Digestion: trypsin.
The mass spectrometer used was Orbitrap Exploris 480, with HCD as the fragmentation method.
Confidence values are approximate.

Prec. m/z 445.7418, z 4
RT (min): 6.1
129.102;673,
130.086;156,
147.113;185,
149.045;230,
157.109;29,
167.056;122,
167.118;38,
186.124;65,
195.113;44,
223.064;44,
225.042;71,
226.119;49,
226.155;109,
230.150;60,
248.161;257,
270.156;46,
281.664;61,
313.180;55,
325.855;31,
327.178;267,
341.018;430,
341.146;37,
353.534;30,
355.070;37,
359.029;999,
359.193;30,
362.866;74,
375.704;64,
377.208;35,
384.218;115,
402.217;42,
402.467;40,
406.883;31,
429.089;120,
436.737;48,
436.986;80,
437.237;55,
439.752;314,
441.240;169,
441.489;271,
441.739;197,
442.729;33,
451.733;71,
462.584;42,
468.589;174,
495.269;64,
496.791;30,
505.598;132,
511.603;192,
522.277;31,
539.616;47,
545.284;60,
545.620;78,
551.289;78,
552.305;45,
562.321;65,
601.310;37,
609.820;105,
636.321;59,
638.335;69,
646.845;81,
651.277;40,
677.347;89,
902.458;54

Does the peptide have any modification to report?
No modifications to list.

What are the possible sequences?
1. RRPENPKPQDGKETK	99%

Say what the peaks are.
147.113 -> y1, 248.161 -> y2, 377.208 -> y3, 562.321 -> y5, 281.664 -> y5^2, 677.347 -> y6, 902.458 -> y8, 451.733 -> y8^2, 157.109 -> b2^2, 270.156 -> b4^2, 327.178 -> b5^2, 375.704 -> b6^2, 439.752 -> b7^2, 325.855 -> b8^3, 552.305 -> b9^2, 609.820 -> b10^2, 406.883 -> b10^3, 638.335 -> b11^2, 468.589 -> b12^3, 511.603 -> b13^3, 545.284 -> b14^3, 129.102 -> y1-H2O, 130.086 -> y1-NH3, 230.150 -> y2-H2O, 359.193 -> y3-H2O, 442.729 -> y8-H2O^2, 522.277 -> b4-NH3, 636.321 -> b5-NH3, 601.310 -> b10-NH3^2, 441.240 -> precursor-H2O^4, 441.489 -> precursor-NH3^4, 186.124 -> GK internal, 226.119 -> PQ internal, 226.155 -> PK internal, 341.146 -> PEN internal, 441.739 -> precursor-NH3^4 M+1, 545.620 -> b14^3 M+1

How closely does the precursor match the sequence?
The calculated m/z comes out at 445.7420, for an error of -0.4 ppm.

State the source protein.
Y-box-binding protein 1 (YBX1, P67809), residues 290 to 304.

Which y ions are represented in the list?
y1, y2, y3, y5, y6 and y8.